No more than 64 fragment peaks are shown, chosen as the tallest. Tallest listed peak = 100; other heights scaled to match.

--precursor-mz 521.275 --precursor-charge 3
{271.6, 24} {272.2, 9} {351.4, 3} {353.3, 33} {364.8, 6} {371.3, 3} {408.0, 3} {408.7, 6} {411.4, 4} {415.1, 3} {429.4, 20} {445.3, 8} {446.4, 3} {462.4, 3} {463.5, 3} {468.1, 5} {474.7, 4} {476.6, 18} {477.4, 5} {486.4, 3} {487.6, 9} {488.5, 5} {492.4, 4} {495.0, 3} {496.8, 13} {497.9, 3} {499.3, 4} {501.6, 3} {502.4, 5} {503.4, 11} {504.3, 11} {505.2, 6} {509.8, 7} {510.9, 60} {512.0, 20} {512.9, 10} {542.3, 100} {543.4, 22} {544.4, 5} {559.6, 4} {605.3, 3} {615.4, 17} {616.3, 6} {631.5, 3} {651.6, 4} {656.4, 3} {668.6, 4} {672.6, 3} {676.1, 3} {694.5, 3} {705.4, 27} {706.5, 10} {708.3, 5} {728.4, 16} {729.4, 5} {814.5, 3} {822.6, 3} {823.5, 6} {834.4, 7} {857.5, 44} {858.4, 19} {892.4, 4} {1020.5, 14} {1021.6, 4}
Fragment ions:
- y4, 445.3
- y5 +P, 542.3
- y5²⁺, 271.6
- y6 +Y, 705.4
- y6²⁺, 353.3
- y7 +E, 834.4
- b4, 486.4
- b5 +E, 615.4
- b6 +L, 728.4
- b6²⁺, 364.8
- b7 +E, 857.5
- b7²⁺, 429.4
- b8 +Y, 1020.5
- b8²⁺, 510.9
- y4 isotope, 446.4
- y5 isotope, 543.4
- b5 isotope, 616.3
- y6 isotope, 706.5
- b6 isotope, 729.4
- b7 isotope, 858.4
- b8 isotope, 1021.6
Sequence: KIEDELEYPGQIK
Assignment confidence: 99%
Formula: C70H112N16O24 | Source protein: Ribonuclease Y (rny, Q18BJ3) | Position in protein: 487-499 | Organism: Clostridioides difficile | Neutral mass: 1560.803 Da | Residues whose order the peaks leave open: K1-D4, G10-K13

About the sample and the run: Sample: Clostridioides difficile 050-P50-2011. Proteins were subjected to digestion with trypsin. Fragment spectra were generated by CID and measured on LTQ Orbitrap Elite. Fragment masses are of low resolution, good to about 0.5 m/z.